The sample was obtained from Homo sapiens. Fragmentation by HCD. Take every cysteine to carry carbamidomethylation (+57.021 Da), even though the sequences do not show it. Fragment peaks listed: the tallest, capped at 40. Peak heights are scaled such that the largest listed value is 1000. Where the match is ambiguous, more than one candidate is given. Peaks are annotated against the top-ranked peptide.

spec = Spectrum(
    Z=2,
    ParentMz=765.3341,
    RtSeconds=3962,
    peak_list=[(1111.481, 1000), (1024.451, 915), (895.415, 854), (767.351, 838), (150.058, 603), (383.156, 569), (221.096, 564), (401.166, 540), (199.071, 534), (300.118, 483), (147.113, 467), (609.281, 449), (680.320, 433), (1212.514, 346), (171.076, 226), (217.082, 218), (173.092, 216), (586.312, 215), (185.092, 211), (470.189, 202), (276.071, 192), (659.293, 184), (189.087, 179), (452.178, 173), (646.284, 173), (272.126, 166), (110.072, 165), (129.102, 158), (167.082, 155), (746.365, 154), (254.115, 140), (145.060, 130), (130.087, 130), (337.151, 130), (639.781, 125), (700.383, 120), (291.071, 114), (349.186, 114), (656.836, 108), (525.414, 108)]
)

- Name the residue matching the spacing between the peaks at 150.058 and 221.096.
  The spacing comes out at 71.038. That corresponds to alanine (A), residue mass 71.037.

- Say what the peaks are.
  1111.481 [y10], 1024.451 [y9], 895.415 [y8], 767.351 [y7], 150.058 [y1], 221.096 [y2], 401.166 [b4-H2O], 199.071 [b2-H2O], 300.118 [b3-H2O], 609.281 [y5], 680.320 [y6], 1212.514 [y11], 217.082 [b2], 173.092 [internal TA], 189.087 [a2], 646.284 [b12-H2O^2]

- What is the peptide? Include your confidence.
  ESTTSEQSARMTAM, 99%

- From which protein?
  ATP synthase F(1) complex subunit gamma, mitochondrial (ATP5F1C, P36542), residues 244 to 257.

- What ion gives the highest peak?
  m/z 1111.481 represents y10, namely the last 10 residues (SEQSARMTAM), charge 1+.

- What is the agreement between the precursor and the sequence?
  Since the calculated m/z is 765.3322, the error works out to +2.5 ppm.

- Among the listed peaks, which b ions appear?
  b2.